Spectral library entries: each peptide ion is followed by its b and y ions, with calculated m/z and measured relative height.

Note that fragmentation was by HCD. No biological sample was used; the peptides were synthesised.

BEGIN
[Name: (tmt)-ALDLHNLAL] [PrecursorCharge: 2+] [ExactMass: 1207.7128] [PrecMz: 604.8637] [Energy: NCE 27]
M/Z|intensity|label
390.234|21|b5++
430.266|2|y4+
447.256|100|b6++
503.798|91|b7++
529.318|21|b3+
539.316|80|b8++
567.325|2|y5+
642.402|9|b4+
680.409|4|y6+
779.461|9|b5+
893.504|2|b6+
END

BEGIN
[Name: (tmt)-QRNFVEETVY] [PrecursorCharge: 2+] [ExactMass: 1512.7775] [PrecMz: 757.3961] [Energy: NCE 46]
M/Z|intensity|label
182.081|44|y1+
358.229|51|b1+
437.758|36|b5++
502.280|100|b6++
514.330|22|b2+
566.801|44|b7++
617.325|7|b8++
628.373|18|b3+
775.441|25|b4+
874.510|13|b5+
1003.552|47|b6+
1132.595|24|b7+
END

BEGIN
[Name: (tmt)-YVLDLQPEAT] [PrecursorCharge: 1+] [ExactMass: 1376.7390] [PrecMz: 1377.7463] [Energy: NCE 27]
M/Z|intensity|label
393.234|4|b1+
417.198|4|y4+
492.302|8|b2+
545.257|1|y5+
605.386|9|b3+
720.413|35|b4+
833.497|28|b5+
961.556|100|b6+
1058.608|1|b7+
1187.651|7|b8+
1258.688|11|b9+
END

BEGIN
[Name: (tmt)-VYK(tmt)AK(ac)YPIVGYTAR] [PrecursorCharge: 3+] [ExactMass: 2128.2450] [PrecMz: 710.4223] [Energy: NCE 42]
M/Z|intensity|label
175.119|86|y1+
246.156|11|y2+
329.239|64|b1+
347.204|6|y3+
425.284|18|b3++
460.802|25|b4++
492.302|23|b2+
510.267|10|y4+
545.855|100|b5++
567.289|34|y5+
627.387|77|b6++
666.357|34|y6+
675.913|8|b7++
732.455|17|b8++
779.441|18|y7+
849.560|11|b3+
876.494|65|y8+
920.597|6|b4+
1039.557|16|y9+
1090.703|6|b5+
1209.663|9|y10+
1280.700|10|y11+
END

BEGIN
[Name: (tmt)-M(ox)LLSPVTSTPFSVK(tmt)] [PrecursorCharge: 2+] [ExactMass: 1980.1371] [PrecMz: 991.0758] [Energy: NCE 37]
M/Z|intensity|label
376.276|75|y1+
377.206|33|b1+
475.344|23|y2+
490.290|27|b2+
562.376|36|y3+
603.374|25|b3+
646.377|1|y10++
690.406|23|b4+
709.445|5|y4+
806.497|100|y5+
886.527|4|b6+
907.545|16|y6+
987.575|2|b7+
994.577|18|y7+
1074.607|2|b8+
1095.625|19|y8+
1175.654|2|b9+
1194.693|4|y9+
1291.746|36|y10+
1378.778|16|y11+
1491.862|5|y12+
1604.946|3|y13+
END

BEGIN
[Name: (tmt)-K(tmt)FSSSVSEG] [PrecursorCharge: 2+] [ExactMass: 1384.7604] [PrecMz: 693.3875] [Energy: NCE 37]
M/Z|intensity|label
292.114|4|y3+
454.784|24|b4++
498.300|100|b5++
547.834|46|b6++
587.428|9|b1+
591.350|49|b7++
655.871|24|b8++
734.497|3|b2+
821.529|4|b3+
908.561|9|b4+
995.593|21|b5+
1094.661|11|b6+
1181.693|4|b7+
END

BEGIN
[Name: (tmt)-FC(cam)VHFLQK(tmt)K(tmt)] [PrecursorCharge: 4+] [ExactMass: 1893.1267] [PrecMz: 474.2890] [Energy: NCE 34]
M/Z|intensity|label
367.270|7|y2++
376.276|6|y1+
377.239|4|b1+
387.202|44|b4++
420.273|14|y6+++
431.300|34|y3++
453.296|1|y7+++
460.736|13|b5++
487.842|83|y4++
506.639|2|y8+++
506.960|3|b8+++
517.278|2|b6++
537.269|23|b2+
561.376|100|y5++
629.905|13|y6++
636.338|30|b3+
679.440|1|y7++
773.397|5|b4+
END

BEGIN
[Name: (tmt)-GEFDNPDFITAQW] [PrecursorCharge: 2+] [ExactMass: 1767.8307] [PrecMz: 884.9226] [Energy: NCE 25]
M/Z|intensity|label
205.097|10|y1+
333.156|100|y2+
404.193|14|y3+
505.241|28|y4+
678.330|27|b4+
792.373|78|b5+
1004.452|78|b7+
1151.521|57|b8+
1264.605|52|b9+
1365.652|12|b10+
1436.690|16|b11+
END

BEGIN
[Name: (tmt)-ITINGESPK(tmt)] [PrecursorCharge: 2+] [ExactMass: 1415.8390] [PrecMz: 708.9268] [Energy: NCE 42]
M/Z|intensity|label
343.254|67|b1+
376.276|46|y1+
444.302|66|b2+
473.328|100|y2+
557.386|17|b3+
560.361|39|y3+
671.429|17|b4+
689.403|5|y4+
728.450|10|b5+
746.425|21|y5+
857.493|21|b6+
860.468|18|y6+
944.525|12|b7+
973.552|6|y7+
1074.599|13|y8+
END

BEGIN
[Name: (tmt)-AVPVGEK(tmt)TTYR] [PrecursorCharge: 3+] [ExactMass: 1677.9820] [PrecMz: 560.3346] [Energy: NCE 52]
M/Z|intensity|label
175.119|43|y1+
301.207|100|b1+
338.182|7|y2+
400.276|63|b2+
439.230|3|y3+
497.328|1|b3+
540.278|3|y4+
596.397|2|b4+
640.364|2|y9++
653.418|2|b5+
1279.721|1|y9+
END

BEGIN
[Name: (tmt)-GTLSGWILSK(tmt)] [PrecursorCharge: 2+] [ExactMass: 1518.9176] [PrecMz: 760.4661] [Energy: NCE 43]
M/Z|intensity|label
287.192|34|b1+
376.276|61|y1+
388.239|76|b2+
463.308|76|y2+
501.323|42|b3+
576.392|68|y3+
588.355|52|b4+
617.374|8|y9++
645.377|79|b5+
689.476|32|y4+
831.456|100|b6+
875.555|10|y5+
932.577|16|y6+
944.540|56|b7+
1019.609|21|y7+
1057.624|26|b8+
1132.693|6|y8+
1144.656|8|b9+
END

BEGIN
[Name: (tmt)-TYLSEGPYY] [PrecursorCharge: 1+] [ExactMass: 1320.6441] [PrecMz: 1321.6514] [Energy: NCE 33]
M/Z|intensity|label
331.218|12|b1+
442.197|6|y3+
494.281|33|b2+
499.219|6|y4+
607.365|63|b3+
694.397|45|b4+
715.293|4|y6+
823.440|100|b5+
828.377|3|y7+
880.461|73|b6+
977.514|5|b7+
991.441|3|y8+
1140.578|40|b8+
END

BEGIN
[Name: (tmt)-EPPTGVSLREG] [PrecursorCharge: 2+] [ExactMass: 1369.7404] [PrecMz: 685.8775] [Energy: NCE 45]
M/Z|intensity|label
205.082|1|y2+
359.213|100|b1+
361.183|12|y3+
456.266|24|b2+
458.248|5|y9++
474.267|11|y4+
506.775|4|y10++
553.318|1|b3+
561.299|13|y5+
654.366|8|b4+
660.367|5|y6+
711.387|29|b5+
717.389|22|y7+
810.456|5|b6+
818.437|19|y8+
897.488|8|b7+
915.489|25|y9+
1010.572|1|b8+
1012.542|59|y10+
END